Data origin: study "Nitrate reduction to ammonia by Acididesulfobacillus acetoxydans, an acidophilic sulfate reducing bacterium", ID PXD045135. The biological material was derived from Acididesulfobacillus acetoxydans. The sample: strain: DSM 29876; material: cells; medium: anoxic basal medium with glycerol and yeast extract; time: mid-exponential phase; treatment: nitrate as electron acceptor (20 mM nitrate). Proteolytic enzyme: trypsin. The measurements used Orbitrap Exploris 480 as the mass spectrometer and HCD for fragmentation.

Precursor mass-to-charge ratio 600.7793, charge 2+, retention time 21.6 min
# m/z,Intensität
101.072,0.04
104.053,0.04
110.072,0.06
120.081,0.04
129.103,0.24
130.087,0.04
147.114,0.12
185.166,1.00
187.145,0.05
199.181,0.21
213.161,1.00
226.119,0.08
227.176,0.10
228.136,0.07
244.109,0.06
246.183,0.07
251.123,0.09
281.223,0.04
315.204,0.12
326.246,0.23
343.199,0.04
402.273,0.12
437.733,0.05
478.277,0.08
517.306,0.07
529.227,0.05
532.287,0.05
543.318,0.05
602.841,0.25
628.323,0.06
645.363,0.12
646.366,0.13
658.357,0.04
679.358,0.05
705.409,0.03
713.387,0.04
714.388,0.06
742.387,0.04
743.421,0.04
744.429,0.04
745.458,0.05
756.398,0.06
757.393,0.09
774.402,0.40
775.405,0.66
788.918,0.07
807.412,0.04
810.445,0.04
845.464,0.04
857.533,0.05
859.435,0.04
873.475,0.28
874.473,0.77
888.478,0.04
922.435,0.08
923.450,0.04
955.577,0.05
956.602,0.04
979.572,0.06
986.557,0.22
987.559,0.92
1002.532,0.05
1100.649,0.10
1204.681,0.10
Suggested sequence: MFDQFQAASR, 0.90
Modifications: none; Share of listed intensity explained: 4%; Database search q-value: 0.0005; Source protein: DNA helicase-like protein (DEACI_0032, A0A8S0WR66); Position in protein: 1105-1114; Precursor neutral mass: 1199.544 Da
What each peak is:
  532.287 y5
  679.358 y6
  807.412 y7
  922.435 y8
  251.123 a2
  101.072 Q immonium
  104.053 M immonium
  120.081 F immonium
Apparently also in the isolation window: VLLVEQDGVVK [z=2] - y1 147.114, b2 213.161, y2 246.183, b3 326.246, y4 402.273, y7 774.402, y9 986.557